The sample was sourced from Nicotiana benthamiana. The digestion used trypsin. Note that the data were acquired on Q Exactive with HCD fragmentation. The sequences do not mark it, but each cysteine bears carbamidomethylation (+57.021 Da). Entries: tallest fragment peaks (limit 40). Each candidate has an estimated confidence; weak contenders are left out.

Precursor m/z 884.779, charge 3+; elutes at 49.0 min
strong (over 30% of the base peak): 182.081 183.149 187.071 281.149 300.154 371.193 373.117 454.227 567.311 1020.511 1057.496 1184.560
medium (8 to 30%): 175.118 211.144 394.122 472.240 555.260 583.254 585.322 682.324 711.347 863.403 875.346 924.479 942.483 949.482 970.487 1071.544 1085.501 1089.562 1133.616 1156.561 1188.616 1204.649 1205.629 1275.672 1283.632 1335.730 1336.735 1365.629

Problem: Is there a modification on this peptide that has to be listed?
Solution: None.

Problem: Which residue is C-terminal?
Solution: It is tyrosine (Y).

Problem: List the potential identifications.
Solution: DALATLQQTFVVSDATKPDCPIVY - 99%

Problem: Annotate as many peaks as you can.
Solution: 182.081 y1 +Y, 281.149 y2 +V, 863.403 y7, 1365.629 y12, 970.487 y17^2, 187.071 b2 +DA, 300.154 b3 +L, 371.193 b4 +A, 472.240 b5 +T, 585.322 b6 +L, 942.483 b9 +QQT, 1089.562 b10 +F, 1188.616 b11 +V, 454.227 b5-H2O, 567.311 b6-H2O, 924.479 b9-H2O, 1071.544 b10-H2O, 183.149 int(PI-CO), 211.144 int(PI), 373.117 int(PDC), 583.254 int(PDCPI), 682.324 int(PDCPIV)

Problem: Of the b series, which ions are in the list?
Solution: b2, b3, b4, b5, b6, b9, b10 and b11.

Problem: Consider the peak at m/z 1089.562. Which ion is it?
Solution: The identity of the m/z 1089.562 peak is b10: the first 10 residues (DALATLQQTF), charge 1+.

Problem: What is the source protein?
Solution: non-specific serine/threonine protein kinase (LOC104250174, A0A1U7Z0Z6, Nicotiana sylvestris), residues 158 to 181 (not unique: other genes encoding it, 2).